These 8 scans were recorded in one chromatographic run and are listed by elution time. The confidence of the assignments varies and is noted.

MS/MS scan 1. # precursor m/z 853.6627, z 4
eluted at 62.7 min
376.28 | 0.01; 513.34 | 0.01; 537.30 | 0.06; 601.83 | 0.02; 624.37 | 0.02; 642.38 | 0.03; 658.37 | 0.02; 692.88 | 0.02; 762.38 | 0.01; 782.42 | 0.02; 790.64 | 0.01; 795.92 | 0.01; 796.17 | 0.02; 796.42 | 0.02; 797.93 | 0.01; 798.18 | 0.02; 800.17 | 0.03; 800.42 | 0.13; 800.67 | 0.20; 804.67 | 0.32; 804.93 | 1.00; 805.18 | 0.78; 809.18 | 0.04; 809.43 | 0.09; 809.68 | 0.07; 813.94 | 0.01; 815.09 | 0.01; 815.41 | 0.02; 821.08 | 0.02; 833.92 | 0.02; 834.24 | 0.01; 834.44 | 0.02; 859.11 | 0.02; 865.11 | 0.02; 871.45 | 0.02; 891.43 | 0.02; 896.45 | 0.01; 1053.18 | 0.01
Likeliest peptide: (tmt)-K(tmt)QNEDEIS(ph)NYENK(tmt)T(ph)NDEHK(tmt)
Probability: 85%
PTMs: a TMT 6/10/11-plex tag on the N-terminus, a TMT 6/10/11-plex tag on K1, phosphorylation on S8, a TMT 6/10/11-plex tag on K13, phosphorylation on T14 and a TMT 6/10/11-plex tag on K19
Calculated mass: 3410.6204 Da
Explained intensity: 7%
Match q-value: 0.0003
Residues the ladder does not order: K1-D5, S8-E11, N12-T14, N15-D16
Peak identities:
mz,ion
537.30,b5(2+)
642.38,y3
658.37,b7(2+)
692.88,b8-H3PO4(2+)
871.45,y5
624.37,y3-H2O
601.83,b6(2+)
376.28,y1
513.34,y2
762.38,y8(2+)

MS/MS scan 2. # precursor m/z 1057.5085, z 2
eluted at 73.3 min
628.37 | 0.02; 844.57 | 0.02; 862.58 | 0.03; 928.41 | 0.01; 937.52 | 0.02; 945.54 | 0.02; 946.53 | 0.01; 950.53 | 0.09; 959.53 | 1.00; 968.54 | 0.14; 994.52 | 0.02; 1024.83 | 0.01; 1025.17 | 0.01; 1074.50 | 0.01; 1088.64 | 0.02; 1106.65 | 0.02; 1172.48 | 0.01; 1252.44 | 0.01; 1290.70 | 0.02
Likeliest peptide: (tmt)-IMAT(ph)S(ph)DEDEK(tmt)K(tmt)
Probability: 90%
PTMs: a TMT 6/10/11-plex tag on the N-terminus, phosphorylation on T4, phosphorylation on S5, a TMT 6/10/11-plex tag on K10 and a TMT 6/10/11-plex tag on K11
Calculated mass: 2113.0024 Da
Explained intensity: 10%
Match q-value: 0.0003
Residues the ladder does not order: I1-D6, E7-D8, E9-K11
Peak identities:
mz,ion
862.58,y3
628.37,b4-H3PO4
1290.70,y7-H3PO4
1088.64,y5-H2O
1106.65,y5
844.57,y3-H2O
1252.44,b8

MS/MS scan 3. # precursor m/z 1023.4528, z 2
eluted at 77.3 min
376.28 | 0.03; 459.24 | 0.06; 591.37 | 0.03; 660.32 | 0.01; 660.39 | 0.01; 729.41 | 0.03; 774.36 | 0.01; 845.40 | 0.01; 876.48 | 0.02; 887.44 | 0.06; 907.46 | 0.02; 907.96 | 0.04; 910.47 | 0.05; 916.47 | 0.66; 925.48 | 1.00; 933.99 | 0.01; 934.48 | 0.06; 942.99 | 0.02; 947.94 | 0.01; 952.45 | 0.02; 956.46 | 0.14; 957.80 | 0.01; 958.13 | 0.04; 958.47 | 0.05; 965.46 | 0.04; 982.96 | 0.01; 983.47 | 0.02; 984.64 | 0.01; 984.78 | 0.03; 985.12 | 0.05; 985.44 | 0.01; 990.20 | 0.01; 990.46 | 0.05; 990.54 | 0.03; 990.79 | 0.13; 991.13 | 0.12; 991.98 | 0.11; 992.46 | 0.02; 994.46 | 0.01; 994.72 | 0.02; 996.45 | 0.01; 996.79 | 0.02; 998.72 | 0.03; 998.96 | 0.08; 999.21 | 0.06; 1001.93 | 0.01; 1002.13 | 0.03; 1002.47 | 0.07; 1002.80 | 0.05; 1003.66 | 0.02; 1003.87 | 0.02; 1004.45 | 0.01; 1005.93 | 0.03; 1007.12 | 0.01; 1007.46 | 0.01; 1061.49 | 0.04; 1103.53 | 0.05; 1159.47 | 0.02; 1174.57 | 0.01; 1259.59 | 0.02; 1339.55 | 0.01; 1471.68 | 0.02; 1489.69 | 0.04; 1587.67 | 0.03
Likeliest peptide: (tmt)-NDSNNLS(ph)FSS(ph)SQK(tmt)
Probability: 75%
Could also be: (tmt)-NDSNNLS(ph)FS(ph)SSQK(tmt) [20%]
Too few site-determining ions to place the modification firmly.
Peak identities (first sequence):
mz,ion
956.46,b7-H3PO4
887.44,b6
459.24,b2
1103.53,b8-H3PO4
1489.69,y11-H3PO4
1061.49,y7-H3PO4
591.37,y3
376.28,y1
1587.67,y11
992.46,y6
1159.47,y7
774.36,b5
660.39,y4-H3PO4
845.40,y5
660.32,b4
1174.57,y8-H3PO4

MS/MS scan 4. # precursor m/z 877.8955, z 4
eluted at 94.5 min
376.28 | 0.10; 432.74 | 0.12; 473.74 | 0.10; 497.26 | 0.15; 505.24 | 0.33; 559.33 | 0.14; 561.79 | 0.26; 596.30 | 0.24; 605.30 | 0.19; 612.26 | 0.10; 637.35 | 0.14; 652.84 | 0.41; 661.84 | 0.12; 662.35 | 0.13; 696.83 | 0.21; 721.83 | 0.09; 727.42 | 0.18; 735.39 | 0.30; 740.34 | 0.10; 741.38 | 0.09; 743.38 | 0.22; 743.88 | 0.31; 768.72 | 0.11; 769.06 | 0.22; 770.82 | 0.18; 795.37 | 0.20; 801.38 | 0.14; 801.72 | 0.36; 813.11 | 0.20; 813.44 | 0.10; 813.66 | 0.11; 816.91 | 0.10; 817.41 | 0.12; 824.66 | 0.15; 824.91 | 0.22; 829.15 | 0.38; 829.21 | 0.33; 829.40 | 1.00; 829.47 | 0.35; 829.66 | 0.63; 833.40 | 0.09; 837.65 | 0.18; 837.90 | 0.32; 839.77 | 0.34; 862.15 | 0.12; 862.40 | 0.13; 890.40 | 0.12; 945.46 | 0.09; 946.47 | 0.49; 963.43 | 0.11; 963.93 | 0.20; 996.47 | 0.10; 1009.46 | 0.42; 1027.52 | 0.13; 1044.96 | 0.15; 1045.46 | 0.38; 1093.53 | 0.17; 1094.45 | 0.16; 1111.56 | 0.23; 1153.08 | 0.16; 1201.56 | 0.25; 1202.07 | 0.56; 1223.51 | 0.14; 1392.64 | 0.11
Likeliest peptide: (tmt)-LSEPAHEESIYFTYRS(ph)VT(ph)PC(cam)DM(ox)NK(tmt)
Probability: 75%
Could also be: (tmt)-LSEPAHEESIYFT(ph)YRSVT(ph)PC(cam)DM(ox)NK(tmt) [15%]; (tmt)-LSEPAHEESIYFTY(ph)RSVT(ph)PC(cam)DM(ox)NK(tmt) [5%]
Too few site-determining ions to place the modification firmly.
Peak identities (first sequence):
mz,ion
1202.07,b18-H3PO4(2+) isotope
1009.46,y6
652.84,b10-H2O(2+)
1045.46,y14-H3PO4(2+) isotope
505.24,y6(2+)
743.88,b11(2+) isotope
561.79,b8(2+)
1201.56,b18-H3PO4(2+)
596.30,b9-H2O(2+)
743.38,b11(2+)
963.93,y13-H3PO4(2+) isotope
605.30,b9(2+)
727.42,b5
1044.96,y14-H3PO4(2+)
497.26,b7(2+)
637.35,y3
559.33,b3
662.35,b10(2+) isotope
817.41,b12(2+) isotope
661.84,b10(2+)
432.74,b6(2+)
963.43,y13-H3PO4(2+)
816.91,b12(2+)
376.28,y1
945.46,y6-CH4SO

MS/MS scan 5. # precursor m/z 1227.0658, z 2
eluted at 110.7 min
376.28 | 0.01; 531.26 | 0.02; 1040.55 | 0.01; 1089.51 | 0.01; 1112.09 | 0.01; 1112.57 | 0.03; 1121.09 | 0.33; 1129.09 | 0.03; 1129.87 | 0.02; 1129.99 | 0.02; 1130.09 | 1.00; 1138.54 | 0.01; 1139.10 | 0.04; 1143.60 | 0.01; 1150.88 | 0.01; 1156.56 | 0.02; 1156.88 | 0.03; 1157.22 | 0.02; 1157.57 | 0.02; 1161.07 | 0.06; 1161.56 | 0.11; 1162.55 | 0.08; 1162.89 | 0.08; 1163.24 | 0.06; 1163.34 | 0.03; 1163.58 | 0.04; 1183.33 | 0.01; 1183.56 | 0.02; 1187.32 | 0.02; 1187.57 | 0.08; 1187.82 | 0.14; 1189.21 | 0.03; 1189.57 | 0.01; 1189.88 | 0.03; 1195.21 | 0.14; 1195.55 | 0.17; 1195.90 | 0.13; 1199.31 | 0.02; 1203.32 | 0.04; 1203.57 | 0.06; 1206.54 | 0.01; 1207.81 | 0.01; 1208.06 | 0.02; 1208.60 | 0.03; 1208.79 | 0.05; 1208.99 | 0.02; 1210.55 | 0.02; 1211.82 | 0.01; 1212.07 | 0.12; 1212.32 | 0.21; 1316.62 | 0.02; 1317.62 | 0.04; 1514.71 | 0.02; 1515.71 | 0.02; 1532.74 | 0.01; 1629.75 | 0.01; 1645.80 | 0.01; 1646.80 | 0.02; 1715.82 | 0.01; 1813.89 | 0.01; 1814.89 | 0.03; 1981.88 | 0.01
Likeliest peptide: (tmt)-ADDLNSNELDNTLS(ph)VS(ph)K(tmt)
Probability: 25%
Could also be: (tmt)-ADDLNSNELDNT(ph)LS(ph)VSK(tmt) [15%]; (tmt)-ADDLNSNELDNT(ph)LSVS(ph)K(tmt) [10%]
Too few site-determining ions to place the modification firmly.
Peak identities (first sequence):
mz,ion
1183.56,b9-H2O
1316.62,b10
1515.71,b12-NH3 isotope
531.26,b3
1514.71,b12-NH3
376.28,y1

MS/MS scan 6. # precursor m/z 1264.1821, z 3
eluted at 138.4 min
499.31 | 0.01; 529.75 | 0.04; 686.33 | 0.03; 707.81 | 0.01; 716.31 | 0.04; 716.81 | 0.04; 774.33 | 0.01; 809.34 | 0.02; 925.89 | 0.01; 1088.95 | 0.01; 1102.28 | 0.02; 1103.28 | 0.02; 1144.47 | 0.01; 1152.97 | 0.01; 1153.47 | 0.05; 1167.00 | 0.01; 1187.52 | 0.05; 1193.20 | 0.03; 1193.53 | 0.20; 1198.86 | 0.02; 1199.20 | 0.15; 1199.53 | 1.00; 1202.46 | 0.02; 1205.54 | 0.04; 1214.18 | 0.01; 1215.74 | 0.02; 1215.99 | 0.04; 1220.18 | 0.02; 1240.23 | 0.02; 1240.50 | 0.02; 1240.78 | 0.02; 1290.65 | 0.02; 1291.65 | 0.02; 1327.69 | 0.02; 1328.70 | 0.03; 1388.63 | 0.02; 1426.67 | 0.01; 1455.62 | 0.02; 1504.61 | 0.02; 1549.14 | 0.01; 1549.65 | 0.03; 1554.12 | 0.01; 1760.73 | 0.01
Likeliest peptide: (tmt)-S(ph)LSSTFNNIDEYYYS(ph)ADEEDTRDNSFYR
Probability: 40%
Could also be: (tmt)-SLS(ph)STFNNIDEYYYS(ph)ADEEDTRDNSFYR [30%]; (tmt)-SLSS(ph)TFNNIDEYYYS(ph)ADEEDTRDNSFYR [15%]
Too few site-determining ions to place the modification firmly.
Peak identities (first sequence):
mz,ion
529.75,y8(2+)
716.81,y11(2+) isotope
716.31,y11(2+)
686.33,y5
809.34,y13(2+)
1291.65,b10-H3PO4 isotope
1388.63,b10
1290.65,b10-H3PO4
1554.12,y24(2+)
1152.97,y18-H3PO4(2+)
499.31,b3-H3PO4

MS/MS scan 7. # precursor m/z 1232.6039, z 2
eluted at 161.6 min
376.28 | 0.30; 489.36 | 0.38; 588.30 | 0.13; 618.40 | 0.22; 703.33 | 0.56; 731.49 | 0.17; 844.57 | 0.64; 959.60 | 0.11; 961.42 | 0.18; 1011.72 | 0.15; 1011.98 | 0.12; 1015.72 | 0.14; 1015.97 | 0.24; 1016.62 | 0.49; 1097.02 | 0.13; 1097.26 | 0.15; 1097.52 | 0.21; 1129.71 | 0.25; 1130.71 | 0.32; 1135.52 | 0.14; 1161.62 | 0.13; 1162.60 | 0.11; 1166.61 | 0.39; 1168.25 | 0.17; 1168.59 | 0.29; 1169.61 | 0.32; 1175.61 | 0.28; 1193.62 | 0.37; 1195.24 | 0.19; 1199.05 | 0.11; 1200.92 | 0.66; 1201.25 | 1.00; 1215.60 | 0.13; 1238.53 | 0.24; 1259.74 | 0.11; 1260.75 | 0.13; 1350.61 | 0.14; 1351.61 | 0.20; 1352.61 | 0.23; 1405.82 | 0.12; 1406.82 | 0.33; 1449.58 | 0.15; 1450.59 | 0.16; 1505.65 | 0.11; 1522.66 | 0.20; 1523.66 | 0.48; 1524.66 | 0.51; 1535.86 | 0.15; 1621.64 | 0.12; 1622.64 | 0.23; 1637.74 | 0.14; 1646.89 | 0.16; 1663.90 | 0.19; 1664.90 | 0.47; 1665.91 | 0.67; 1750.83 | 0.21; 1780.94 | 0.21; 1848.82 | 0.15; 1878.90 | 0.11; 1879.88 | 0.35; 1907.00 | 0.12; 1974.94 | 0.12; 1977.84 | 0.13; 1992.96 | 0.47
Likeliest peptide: (tmt)-MTGS(ph)DEEFEIGDILEIK(tmt)
Probability: 85%
Could also be: (tmt)-MT(ph)GSDEEFEIGDILEIK(tmt) [10%]
Too few site-determining ions to place the modification firmly.
PTMs: a TMT 6/10/11-plex tag on the N-terminus, phosphorylation on S4 and a TMT 6/10/11-plex tag on K17
Calculated mass: 2463.1898 Da
Explained intensity: 30%
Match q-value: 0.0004
Residues the ladder does not order: M1-D5, F8-E9
Peak identities (first sequence):
mz,ion
844.57,y5
703.33,b5-H3PO4
1016.62,y7
489.36,y2
1130.71,y8 isotope
376.28,y1
1129.71,y8
1352.61,b10-H3PO4 2nd isotope
618.40,y3
1522.66,b12-H3PO4
1351.61,b10-H3PO4 isotope
1663.90,y12
961.42,b7-H3PO4
731.49,y4
1350.61,b10-H3PO4
588.30,b4-H3PO4
1405.82,y10
959.60,y6

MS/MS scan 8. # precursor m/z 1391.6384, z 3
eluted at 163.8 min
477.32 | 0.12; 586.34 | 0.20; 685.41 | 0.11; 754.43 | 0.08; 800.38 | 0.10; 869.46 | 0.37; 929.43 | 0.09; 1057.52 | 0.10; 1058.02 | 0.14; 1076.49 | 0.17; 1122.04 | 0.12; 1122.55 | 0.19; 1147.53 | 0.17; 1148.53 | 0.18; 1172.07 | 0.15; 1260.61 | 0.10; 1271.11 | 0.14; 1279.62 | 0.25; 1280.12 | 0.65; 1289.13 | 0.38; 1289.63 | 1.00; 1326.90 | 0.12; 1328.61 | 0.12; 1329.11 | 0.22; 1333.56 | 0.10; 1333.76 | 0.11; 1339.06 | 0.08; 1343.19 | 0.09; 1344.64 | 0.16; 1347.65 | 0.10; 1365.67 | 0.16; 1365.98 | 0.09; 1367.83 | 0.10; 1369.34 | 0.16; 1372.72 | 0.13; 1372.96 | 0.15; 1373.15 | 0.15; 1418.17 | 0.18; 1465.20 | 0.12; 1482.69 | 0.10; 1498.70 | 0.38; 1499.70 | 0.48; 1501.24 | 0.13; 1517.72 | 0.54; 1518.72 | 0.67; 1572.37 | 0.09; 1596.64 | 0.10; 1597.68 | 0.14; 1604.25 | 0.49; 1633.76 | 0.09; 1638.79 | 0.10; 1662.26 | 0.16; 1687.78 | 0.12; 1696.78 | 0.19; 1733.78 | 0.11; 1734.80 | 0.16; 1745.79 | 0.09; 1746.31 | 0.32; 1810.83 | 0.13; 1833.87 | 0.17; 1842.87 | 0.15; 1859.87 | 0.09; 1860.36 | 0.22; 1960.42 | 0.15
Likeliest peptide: (tmt)-QVEVS(ph)DNEEAADK(tmt)EEEVTDEQLAFEMFEFAR
Probability: 99%
PTMs: a TMT 6/10/11-plex tag on the N-terminus, phosphorylation on S5 and a TMT 6/10/11-plex tag on K13
Calculated mass: 4171.8863 Da
Explained intensity: 58%
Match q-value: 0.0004
Residues the ladder does not order: Q1-E3, S5-D12, K13-V17, T18-D19, E20-Q21, M26-R31
Peak identities:
mz,ion
1289.63,y19(2+) isotope
1518.72,y12 isotope
1280.12,y19-H2O(2+)
1517.72,y12
1499.70,y12-H2O
1289.13,y19(2+)
1498.70,b12-H3PO4
869.46,b6-H3PO4
1279.62,b19-H3PO4(2+)
1329.11,b19(2+) isotope
586.34,b3
1122.55,b16-H3PO4(2+) isotope
1148.53,y9 isotope
1076.49,y8
1147.53,y9
1734.80,y14 isotope
1373.15,y21-H2O(2+)
1058.02,b15-H3PO4(2+) isotope
1328.61,b19(2+)
1122.04,b16-H3PO4(2+)
1733.78,y14
685.41,b4
800.38,y6
1260.61,y10
1057.52,b15-H3PO4(2+)
929.43,y7
754.43,b5-H3PO4

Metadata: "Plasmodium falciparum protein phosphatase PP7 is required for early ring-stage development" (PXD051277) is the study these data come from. Taxon: Plasmodium falciparum 3D7. Conditions of this sample: strain: 3D7 DiCre PP7-HA:loxP; material: schizonts (saponin-lysed parasite pellet); medium: RPMI 1640 with Albumax II in human erythrocytes; extract: SMOAC phosphopeptide enrichment, basic reversed-phase fractionation; tmt channels: vehicle (DMSO) vs rapamycin-induced PP7 disruption, 5 each; fraction: fraction 4. The digesting enzyme was trypsin. Spectra were acquired by CID fragmentation; the instrument was Orbitrap Eclipse.